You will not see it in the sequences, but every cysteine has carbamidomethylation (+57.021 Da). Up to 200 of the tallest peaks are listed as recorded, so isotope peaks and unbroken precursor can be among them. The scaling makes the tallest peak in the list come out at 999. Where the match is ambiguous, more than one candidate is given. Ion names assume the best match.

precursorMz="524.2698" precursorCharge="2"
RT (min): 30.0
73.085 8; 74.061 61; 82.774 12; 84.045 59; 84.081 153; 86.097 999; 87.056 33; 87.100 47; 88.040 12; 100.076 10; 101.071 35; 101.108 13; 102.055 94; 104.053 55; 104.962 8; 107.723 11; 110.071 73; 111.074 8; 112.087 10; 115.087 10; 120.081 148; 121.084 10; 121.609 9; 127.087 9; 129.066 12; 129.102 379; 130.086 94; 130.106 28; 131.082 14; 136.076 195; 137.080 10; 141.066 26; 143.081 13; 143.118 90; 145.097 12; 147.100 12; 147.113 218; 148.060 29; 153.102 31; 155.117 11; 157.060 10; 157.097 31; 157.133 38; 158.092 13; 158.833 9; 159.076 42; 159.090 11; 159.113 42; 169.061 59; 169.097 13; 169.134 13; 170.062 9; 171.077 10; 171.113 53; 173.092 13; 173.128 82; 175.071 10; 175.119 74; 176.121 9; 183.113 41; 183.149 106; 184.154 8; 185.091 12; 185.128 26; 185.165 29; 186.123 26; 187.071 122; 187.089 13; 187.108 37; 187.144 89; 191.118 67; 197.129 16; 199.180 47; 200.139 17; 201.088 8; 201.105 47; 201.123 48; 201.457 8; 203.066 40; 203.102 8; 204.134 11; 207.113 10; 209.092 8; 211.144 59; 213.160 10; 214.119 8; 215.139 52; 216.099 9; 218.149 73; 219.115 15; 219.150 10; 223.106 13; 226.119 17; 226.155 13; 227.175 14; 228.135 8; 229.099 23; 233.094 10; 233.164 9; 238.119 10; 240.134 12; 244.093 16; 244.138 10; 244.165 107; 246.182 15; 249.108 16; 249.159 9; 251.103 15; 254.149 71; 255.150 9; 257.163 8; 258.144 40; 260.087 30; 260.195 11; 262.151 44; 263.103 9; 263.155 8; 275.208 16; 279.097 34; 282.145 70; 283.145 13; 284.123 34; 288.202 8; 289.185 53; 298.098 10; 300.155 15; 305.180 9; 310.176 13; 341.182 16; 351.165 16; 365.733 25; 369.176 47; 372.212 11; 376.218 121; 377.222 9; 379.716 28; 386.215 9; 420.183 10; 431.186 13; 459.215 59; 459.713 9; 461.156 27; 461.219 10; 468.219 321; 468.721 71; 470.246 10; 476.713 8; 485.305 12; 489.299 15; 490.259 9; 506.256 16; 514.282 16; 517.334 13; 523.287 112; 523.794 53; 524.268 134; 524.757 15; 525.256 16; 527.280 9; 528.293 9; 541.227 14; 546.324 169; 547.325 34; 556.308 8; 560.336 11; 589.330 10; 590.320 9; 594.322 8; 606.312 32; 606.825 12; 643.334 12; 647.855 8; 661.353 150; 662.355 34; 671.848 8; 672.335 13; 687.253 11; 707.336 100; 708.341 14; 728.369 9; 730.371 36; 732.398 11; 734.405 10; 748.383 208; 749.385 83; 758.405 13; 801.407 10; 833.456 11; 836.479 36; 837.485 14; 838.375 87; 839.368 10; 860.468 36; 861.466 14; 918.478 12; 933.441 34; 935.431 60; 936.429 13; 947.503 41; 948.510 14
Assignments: 147.113 y1, 218.149 y2, 289.185 y3, 376.218 y4, 489.299 y5, 546.324 y6, 661.353 y7, 748.383 y8, 187.071 b2, 300.155 b3, 129.102 y1-H2O, 130.086 y1-NH3, 200.139 y2-H2O, 201.123 y2-NH3, 643.334 y7-H2O, 730.371 y8-H2O, 169.061 b2-H2O, 282.145 b3-H2O, 369.176 b4-H2O, 541.227 b6-H2O, 102.055 a1, 159.076 a2, 524.268 p^2+, 240.134 GLS-H2O internal, 258.144 GLS internal, 260.087 SDG internal, 84.045 E-H2O immonium, 84.081 K-NH3 immonium, 86.097 L/I immonium, 88.040 D immonium, 101.108 K immonium, 87.100 L/I immonium isotope, 130.106 y1-H2O isotope, 170.062 b2-H2O isotope, 377.222 y4 isotope, 547.325 y6 isotope, 662.355 y7 isotope, 749.385 y8 isotope
Shortlist:
* EGLSDGLSAAK (almost certain)
Mods: none
Theoretical neutral mass: 1046.5244 Da
Precursor mass error: +0.6 ppm
Intensity explained: 46%
Bonds covered: 9 of 10
Order not shown by the fragments: E1-G2

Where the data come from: The protein sample was treated with trypsin for digestion.